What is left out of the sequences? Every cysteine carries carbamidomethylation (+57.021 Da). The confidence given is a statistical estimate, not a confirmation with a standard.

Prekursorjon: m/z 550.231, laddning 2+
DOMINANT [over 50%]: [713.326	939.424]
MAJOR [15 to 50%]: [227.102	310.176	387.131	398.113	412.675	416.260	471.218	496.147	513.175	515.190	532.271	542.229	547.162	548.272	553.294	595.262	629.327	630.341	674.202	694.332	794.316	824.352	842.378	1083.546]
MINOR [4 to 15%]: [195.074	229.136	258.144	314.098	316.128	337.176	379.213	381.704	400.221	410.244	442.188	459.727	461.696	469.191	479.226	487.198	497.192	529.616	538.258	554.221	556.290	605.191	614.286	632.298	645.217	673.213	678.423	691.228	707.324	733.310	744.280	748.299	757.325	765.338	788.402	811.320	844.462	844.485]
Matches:
1. CPECGSVYK (confidence 99%)
Mods: only the fixed ones
Formula: C45H70N12O16S2
Intensity explained: 34%
Bond coverage: 6 of 8
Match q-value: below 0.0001
Order not fixed by the main ion series: G5-S6, Y8-K9
Fragment assignments: [(939.424, "y8"), (713.326, "y6"), (310.176, "y2"), (387.131, "b3"), (547.162, "b4"), (824.352, "y7-H2O"), (553.294, "y5"), (842.378, "y7"), (673.213, "b6-H2O"), (691.228, "b6"), (461.696, "y8-NH3^2")]

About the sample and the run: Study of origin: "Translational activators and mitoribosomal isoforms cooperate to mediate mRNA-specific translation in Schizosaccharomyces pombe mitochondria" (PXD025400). The sample was sourced from Schizosaccharomyces pombe 927. Anti-cMyc immunoprecipitation from mitochondria (Mg2+), short SDS-PAGE migration, Coomassie staining, in-gel trypsin digestion; nanoElute C18 Aurora column 100 min gradient, timsTOF Pro PASEF DDA, m/z 100-1700. Conditions of this sample: material: mitochondria; extract: anti-cMyc immunoprecipitate. Proteolysis: trypsin. MS instrument: timsTOF Pro.